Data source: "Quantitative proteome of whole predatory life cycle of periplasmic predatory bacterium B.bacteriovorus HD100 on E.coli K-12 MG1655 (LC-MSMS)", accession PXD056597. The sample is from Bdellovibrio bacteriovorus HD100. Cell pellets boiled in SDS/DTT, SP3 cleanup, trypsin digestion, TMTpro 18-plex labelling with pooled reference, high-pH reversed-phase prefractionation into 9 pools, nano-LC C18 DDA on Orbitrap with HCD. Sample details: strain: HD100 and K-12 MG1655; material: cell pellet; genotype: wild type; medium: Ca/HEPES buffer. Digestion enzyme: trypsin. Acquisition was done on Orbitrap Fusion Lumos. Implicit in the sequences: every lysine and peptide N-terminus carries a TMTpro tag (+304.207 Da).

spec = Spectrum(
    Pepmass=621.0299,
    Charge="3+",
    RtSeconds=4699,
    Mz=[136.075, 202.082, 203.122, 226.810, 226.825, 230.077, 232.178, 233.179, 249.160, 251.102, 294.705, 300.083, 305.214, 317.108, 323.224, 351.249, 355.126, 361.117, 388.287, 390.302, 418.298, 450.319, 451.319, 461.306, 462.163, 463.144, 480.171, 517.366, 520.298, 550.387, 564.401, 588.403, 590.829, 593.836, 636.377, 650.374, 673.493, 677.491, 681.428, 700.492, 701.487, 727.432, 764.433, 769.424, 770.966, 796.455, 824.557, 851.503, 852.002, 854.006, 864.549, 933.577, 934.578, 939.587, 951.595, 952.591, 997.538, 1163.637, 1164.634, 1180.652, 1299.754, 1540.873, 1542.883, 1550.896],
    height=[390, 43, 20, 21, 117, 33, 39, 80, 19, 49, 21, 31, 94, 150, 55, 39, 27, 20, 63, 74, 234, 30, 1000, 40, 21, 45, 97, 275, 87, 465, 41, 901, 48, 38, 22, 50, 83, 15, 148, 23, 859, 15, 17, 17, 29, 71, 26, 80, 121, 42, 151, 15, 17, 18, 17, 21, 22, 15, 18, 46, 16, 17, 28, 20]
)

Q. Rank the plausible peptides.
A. IVAIYSNDMVK, 99%

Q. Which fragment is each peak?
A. 136.08 -> immonium Y, 202.08 -> int(SN), 230.08 -> int(ND), 251.10 -> int(YS), 305.21 -> intact tag, 317.11 -> int(SND), 361.12 -> int(NDM), 390.30 -> a1, 418.30 -> b1, 451.32 -> y1, 480.17 -> int(YSND), 517.37 -> b2, 550.39 -> y2, 588.40 -> b3, 673.49 -> a4, 681.43 -> y3, 701.49 -> b4, 796.46 -> y4, 864.55 -> b5, 933.58 -> b6-H2O, 934.58 -> b6-H2O iso1, 997.54 -> y6, 1180.65 -> b8

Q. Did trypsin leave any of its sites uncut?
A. No missed sites.